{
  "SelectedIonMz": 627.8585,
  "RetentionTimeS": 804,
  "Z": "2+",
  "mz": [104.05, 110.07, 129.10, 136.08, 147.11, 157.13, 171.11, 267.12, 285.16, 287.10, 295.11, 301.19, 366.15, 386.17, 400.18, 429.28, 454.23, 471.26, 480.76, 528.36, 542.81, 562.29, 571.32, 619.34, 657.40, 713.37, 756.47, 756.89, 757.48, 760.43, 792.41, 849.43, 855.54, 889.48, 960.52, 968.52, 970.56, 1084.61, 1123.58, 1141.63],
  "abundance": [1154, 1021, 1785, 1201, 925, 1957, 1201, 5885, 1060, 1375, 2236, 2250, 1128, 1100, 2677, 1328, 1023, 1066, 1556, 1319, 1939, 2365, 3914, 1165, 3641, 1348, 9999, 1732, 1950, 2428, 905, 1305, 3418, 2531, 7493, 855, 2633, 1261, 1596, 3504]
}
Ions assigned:
147.11	y1
301.19	y3
429.28	y4
528.36	y5
657.40	y6
756.47	y7
855.54	y8
970.56	y9
1084.61	y10
542.81	y10++
1141.63	y11
571.32	y11++
171.11	b2
285.16	b3
400.18	b4
129.10	y1-H2O
619.34	precursor-NH3++
287.10	internal GND
386.17	internal GNDV
Top candidate: IGNDVVEVKGPK
Assignment confidence: 0.99
Runners-up: none in contention
Theoretical neutral mass: 1253.6980 Da; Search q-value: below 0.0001; Source protein: Large ribosomal subunit protein uL6 (rplF, Q72CG5); Location: 19-30; Protein's organism: Nitratidesulfovibrio vulgaris; Neutral mass: 1253.702 Da; Stretches of unproven order: G10-P11
Probable second peptide in the scan: MYAEAERLGSK, 2+, precursor 627.81. Ions: b2 295.11, b3 366.15, y7 760.43, y8 889.48, y9 960.52, y10 1123.58

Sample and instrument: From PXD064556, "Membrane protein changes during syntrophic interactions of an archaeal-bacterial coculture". The study's record names Nitratidesulfovibrio vulgaris str. Hildenborough and Methanococcus maripaludis S2. The sample: material: whole cells; medium: CCMA medium, anaerobic, 37 °C; time: stationary phase. Enzymatic digestion was performed using trypsin. Acquisition: HCD on Orbitrap Exploris 480.